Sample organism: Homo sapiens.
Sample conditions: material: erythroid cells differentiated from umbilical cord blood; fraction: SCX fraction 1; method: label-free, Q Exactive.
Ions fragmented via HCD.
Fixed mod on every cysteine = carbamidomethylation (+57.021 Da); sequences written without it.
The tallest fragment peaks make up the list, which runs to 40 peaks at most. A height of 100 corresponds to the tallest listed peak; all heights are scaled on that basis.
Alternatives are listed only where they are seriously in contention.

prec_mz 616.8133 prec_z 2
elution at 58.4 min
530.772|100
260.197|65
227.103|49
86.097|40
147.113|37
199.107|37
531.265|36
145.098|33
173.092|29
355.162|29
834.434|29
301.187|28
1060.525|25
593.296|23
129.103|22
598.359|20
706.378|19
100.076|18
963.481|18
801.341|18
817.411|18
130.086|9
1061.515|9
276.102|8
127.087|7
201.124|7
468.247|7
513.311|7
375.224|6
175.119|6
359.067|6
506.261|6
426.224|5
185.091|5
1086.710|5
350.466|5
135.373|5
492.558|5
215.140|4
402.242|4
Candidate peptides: {"ATPEQISMDLK": "confident"}
Molecular formula: C52H89N13O19S
Theoretical neutral mass: 1231.6118 Da
Precursor error: +0.2 ppm
Intensity explained: 75%
From protein: ATP-dependent RNA helicase A (DHX9, Q08211)
Species: Homo sapiens
Observed mass: 1231.612 Da
Residues whose order the peaks leave open: A1-T2
Annotation: 86.10 immonium L/I; 129.10 y1-H2O; 130.09 y1-NH3; 145.10 a2; 147.11 y1; 173.09 b2; 199.11 internal TP; 201.12 internal IS; 227.10 internal PE; 260.20 y2; 355.16 internal PEQ; 375.22 y3; 468.25 internal PEQI; 506.26 y4; 530.77 y9++; 593.30 y5; 706.38 y6; 817.41 y7-NH3; 834.43 y7; 963.48 y8; 1060.53 y9